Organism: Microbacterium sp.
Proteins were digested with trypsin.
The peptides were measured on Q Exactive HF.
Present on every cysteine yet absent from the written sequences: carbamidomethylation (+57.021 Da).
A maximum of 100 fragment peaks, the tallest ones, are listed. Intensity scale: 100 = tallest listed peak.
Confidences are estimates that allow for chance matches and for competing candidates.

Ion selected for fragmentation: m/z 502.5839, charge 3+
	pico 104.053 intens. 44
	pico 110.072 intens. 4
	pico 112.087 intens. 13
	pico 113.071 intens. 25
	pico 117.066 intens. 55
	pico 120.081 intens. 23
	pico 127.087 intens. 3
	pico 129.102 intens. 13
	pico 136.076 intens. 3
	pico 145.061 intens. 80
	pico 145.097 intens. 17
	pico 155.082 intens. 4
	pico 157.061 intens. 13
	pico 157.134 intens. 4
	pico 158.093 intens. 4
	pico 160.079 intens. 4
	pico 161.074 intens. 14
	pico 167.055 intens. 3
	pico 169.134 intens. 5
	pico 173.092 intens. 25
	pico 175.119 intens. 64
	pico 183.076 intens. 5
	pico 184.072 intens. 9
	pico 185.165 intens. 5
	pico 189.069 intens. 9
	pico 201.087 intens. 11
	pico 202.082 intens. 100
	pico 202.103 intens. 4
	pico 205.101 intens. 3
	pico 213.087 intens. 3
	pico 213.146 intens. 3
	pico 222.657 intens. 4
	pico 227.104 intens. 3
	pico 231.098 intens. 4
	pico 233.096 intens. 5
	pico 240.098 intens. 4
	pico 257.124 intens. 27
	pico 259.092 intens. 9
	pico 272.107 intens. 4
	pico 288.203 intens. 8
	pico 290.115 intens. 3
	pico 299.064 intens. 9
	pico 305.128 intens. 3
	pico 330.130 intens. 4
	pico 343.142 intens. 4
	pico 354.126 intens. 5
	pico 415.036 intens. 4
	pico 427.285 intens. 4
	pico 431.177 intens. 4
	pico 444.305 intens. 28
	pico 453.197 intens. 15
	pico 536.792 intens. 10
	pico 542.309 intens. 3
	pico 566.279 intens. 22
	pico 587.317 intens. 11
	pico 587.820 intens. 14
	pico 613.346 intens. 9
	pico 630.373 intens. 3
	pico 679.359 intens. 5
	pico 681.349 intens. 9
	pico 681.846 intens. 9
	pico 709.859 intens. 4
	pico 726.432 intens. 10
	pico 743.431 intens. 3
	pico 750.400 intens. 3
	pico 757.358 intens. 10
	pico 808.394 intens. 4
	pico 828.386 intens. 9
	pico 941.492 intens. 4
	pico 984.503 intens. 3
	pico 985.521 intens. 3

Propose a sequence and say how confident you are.
SGGMTAEEIADLRR, confident

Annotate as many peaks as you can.
b3 at 202.082, b2 at 145.061, y1 at 175.119, a2 at 117.066, imm(M) at 104.053, y3 at 444.305, internal-TA at 173.092, internal-TA-CO at 145.097, internal-GM-CO at 161.074, y10++ isotope at 587.820, imm(R-NH3) at 112.087, internal-AE at 201.087, y10++ at 587.317, y9++ at 536.792, y6-NH3 at 726.432, y12++ isotope at 681.846, y5-NH3 at 613.346, internal-EE at 259.092, y12++ at 681.349, internal-GM at 189.069, b3-H2O at 184.072, internal-AE-H2O at 183.076, internal-MT at 233.096, internal-AEE at 330.130, internal-TA-H2O at 155.082, y3-NH3 at 427.285, internal-TAEE at 431.177, y3++ at 222.657, internal-EE-CO at 231.098, y13++ at 709.859, y1-NH3 at 158.093, y5 at 630.373, internal-MT-CO at 205.101, y8-NH3 at 984.503, y4-NH3 at 542.309

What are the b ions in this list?
b2 and b3.

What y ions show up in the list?
y1, y3, y5, y9, y10, y12 and y13.

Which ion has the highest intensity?
The m/z 202.082 peak is b3, meaning the first 3 residues (SGG), charge 1+.

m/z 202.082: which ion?
m/z 202.082 is identified as b3, representing the first 3 residues (SGG), charge 1+.